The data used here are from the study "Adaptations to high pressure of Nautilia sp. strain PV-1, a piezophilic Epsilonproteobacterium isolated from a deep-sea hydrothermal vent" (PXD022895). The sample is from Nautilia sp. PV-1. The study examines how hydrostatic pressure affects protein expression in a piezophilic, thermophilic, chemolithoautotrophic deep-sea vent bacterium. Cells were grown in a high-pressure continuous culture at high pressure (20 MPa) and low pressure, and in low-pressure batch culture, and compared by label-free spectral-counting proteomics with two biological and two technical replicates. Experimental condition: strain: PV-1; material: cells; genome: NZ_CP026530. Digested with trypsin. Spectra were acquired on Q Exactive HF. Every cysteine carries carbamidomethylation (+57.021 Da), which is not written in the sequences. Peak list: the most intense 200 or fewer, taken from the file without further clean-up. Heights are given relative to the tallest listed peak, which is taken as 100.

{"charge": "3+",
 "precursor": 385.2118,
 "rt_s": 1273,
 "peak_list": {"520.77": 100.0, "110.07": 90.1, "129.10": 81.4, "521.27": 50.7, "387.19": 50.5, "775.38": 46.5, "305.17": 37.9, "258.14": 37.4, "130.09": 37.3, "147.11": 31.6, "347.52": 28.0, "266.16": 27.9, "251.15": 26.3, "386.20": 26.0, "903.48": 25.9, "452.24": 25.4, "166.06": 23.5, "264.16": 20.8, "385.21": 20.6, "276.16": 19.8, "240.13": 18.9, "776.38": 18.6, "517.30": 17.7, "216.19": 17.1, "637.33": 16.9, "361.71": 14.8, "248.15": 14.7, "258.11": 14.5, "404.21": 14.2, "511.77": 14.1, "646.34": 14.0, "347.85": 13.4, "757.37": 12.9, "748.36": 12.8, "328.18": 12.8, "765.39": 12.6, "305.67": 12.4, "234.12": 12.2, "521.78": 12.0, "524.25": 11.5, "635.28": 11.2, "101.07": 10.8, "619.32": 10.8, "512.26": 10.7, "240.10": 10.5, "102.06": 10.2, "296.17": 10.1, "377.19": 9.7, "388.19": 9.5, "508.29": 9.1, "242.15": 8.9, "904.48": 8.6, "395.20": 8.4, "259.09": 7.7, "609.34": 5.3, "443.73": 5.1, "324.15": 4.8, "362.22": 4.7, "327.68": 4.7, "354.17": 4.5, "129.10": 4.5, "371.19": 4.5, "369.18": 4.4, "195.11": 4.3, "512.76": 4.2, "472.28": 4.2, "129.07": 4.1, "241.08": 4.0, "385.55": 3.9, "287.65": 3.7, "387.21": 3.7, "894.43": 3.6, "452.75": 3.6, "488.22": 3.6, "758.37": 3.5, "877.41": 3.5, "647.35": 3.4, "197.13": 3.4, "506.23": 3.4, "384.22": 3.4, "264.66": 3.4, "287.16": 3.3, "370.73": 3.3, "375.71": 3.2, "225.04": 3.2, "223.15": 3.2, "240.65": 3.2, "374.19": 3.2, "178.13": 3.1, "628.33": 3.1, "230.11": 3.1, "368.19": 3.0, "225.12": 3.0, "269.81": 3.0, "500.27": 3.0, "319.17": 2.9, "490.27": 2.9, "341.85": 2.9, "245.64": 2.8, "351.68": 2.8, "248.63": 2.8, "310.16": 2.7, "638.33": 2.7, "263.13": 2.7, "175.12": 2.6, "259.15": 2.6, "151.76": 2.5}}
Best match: IHKEEIQEK
Posterior probability: 0.99
Also possible: none
Calculated monoisotopic mass: 1152.6139 Da | Mass error: -0.3 ppm | Intensity explained: 76% | Cleavages seen: 8 of 8 | Order not fixed by the main ion series: none
Peak identities: 147.11 y1; 276.16 y2; 404.21 y3; 517.30 y4; 646.34 y5; 775.38 y6; 903.48 y7; 452.24 y7²⁺; 520.77 y8²⁺; 347.52 y8³⁺; 251.15 b2; 508.29 b4; 637.33 b5; 319.17 b5²⁺; 375.71 b6²⁺; 129.10 y1-H2O; 130.09 y1-NH3; 258.14 y2-H2O; 386.20 y3-H2O; 387.19 y3-NH3; 500.27 y4-NH3; 628.33 y5-H2O; 757.37 y6-H2O; 443.73 y7-NH3²⁺; 511.77 y8-H2O²⁺; 490.27 b4-H2O; 245.64 b4-H2O²⁺; 619.32 b5-H2O; 310.16 b5-H2O²⁺; 223.15 a2; 609.34 a5; 385.21 precursor³⁺; 230.11 internal QE-CO; 240.10 internal QE-H2O; 241.08 internal EE-H2O; 242.15 internal IQ; 258.11 internal QE; 259.09 internal EE; 266.16 internal HK; 371.19 internal EIQ; 377.19 internal HKE-H2O; 395.20 internal HKE; 524.25 internal HKEE; 101.07 immonium Q; 102.06 immonium E; 110.07 immonium H; 259.15 y2-H2O iso1; 347.85 y8³⁺ iso1; 385.55 precursor³⁺ iso1; 387.21 y3-H2O iso1; 388.19 y3-NH3 iso1; 452.75 y7²⁺ iso1; 512.26 y8-H2O²⁺ iso1; 512.76 y8-H2O²⁺ iso2; 521.27 y8²⁺ iso1; 521.78 y8²⁺ iso2; 638.33 b5 iso1; 647.35 y5 iso1; 758.37 y6-H2O iso1; 776.38 y6 iso1; 904.48 y7 iso1